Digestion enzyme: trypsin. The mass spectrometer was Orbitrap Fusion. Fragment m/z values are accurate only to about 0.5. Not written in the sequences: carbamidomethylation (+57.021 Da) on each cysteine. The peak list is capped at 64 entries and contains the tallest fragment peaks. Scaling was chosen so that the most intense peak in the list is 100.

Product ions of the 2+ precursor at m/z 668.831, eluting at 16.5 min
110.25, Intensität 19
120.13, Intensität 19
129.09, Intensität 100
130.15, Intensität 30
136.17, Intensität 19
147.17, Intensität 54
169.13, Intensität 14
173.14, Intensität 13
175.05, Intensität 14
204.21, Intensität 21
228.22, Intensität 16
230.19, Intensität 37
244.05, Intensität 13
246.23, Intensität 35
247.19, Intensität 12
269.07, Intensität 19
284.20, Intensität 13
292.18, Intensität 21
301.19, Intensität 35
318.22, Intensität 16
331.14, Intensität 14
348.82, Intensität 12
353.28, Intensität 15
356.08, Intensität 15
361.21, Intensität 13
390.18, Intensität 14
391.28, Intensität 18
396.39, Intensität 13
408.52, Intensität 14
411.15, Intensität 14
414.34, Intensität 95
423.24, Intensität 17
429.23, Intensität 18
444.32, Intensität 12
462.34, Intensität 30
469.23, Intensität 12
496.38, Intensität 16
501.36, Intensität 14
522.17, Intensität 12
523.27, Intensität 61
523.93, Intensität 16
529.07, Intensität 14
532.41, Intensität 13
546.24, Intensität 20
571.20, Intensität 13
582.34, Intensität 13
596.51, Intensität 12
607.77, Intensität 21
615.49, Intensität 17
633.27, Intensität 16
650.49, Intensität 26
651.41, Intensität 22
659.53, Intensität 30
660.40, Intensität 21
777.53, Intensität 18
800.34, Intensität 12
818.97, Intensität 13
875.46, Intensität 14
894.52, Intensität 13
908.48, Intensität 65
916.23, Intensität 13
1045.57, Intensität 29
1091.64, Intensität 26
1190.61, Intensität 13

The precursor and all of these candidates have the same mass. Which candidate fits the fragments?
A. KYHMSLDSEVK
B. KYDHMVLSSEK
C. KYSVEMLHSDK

KYHMSLDSEVK, option A. Number of matched b and y ions: 13 for A, 6 for B and 7 for C.

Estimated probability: 0.99
Annotation:
- Imm-H, 110.25
- y1-H2O, 129.09
- Imm-Y, 136.17
- y1, 147.17
- y2-H2O, 228.22
- y2, 246.23
- b2, 292.18
- b3, 429.23
- y4-H2O, 444.32
- y4, 462.34
- y9^2, 523.27
- a4, 532.41
- precursor-H2O^2, 659.53
- y7, 777.53
- b7, 875.46
- y8, 908.48
- y9, 1045.57
- b9, 1091.64
- b10, 1190.61